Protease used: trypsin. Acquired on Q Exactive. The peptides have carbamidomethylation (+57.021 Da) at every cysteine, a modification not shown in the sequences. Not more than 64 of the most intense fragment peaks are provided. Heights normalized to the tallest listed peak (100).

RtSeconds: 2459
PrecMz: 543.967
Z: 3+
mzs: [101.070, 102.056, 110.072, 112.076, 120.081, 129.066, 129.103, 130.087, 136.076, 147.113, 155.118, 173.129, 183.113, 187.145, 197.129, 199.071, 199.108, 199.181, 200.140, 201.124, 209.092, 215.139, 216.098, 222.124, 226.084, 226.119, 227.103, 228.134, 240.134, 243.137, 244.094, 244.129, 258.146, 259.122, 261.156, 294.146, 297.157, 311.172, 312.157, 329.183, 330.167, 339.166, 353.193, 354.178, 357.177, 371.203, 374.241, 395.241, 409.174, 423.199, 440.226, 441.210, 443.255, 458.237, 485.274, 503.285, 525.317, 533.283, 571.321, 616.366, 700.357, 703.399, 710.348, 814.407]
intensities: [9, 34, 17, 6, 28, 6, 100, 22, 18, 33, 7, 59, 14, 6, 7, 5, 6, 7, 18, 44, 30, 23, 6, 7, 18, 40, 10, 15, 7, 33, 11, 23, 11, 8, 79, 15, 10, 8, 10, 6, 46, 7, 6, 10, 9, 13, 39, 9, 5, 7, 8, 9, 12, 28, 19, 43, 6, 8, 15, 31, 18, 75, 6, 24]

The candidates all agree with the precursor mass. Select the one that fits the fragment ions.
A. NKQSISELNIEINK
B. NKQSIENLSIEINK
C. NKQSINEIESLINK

(B)
Match counts for b and y ions: 8 for A, 11 for B and 8 for C.

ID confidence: 0.99
Ion assignments: 101.07 immonium Q, 102.06 immonium E, 129.10 y1-H2O, 130.09 y1-NH3, 147.11 y1, 173.13 int(SI-CO), 183.11 int(SI-H2O), 200.14 int(NL-CO), 201.12 int(SI), 216.10 int(QS), 226.08 int(EN-H2O), 226.12 b2-NH3, 228.13 int(NL), 243.14 y4-H2O 2+, 244.09 int(EN), 244.13 y2-NH3, 261.16 y2, 311.17 int(QSI-H2O), 312.16 int(SIE-H2O), 329.18 int(QSI), 330.17 int(SIE), 339.17 int(IEN-H2O), 353.19 b3-H2O, 354.18 b3-NH3, 357.18 int(IEN), 371.20 b3, 374.24 y3, 440.23 b4-H2O, 441.21 b4-NH3, 458.24 b4, 485.27 y4-H2O, 503.29 y4, 571.32 b5, 616.37 y5, 700.36 b6, 703.40 y6, 814.41 b7